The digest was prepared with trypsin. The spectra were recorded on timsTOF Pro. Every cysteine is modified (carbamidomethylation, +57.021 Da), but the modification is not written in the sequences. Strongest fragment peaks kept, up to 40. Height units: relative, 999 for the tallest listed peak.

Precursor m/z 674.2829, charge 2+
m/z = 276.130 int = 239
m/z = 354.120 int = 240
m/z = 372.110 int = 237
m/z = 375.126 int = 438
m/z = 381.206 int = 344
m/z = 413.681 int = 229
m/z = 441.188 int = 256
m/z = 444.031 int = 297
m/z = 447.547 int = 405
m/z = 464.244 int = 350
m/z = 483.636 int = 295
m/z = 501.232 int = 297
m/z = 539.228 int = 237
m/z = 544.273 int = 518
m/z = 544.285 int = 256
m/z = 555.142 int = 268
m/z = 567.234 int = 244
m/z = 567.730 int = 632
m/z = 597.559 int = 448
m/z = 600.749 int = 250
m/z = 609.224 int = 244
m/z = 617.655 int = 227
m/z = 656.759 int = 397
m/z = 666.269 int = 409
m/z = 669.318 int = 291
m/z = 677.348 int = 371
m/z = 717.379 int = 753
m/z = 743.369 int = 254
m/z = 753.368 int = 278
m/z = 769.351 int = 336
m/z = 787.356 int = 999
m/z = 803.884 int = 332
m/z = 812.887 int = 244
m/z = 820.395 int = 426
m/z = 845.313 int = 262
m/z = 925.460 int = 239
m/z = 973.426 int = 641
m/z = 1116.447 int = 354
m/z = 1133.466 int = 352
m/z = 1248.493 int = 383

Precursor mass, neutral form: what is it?
(m/z − 1.00728) × 2 = 1346.551 Da.

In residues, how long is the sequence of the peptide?
It contains 10 residues.

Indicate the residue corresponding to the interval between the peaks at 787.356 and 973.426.
A gap of 186.070 fits tryptophan (W), residue mass 186.079.

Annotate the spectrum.
787.356,y6
973.426,y7
544.273,y4
375.126,b3
1248.493,y9
1116.447,y8-NH3
1133.466,y8
381.206,y3
769.351,y6-H2O
567.234,y8++

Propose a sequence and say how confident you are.
VDCWNEYFSK 0.99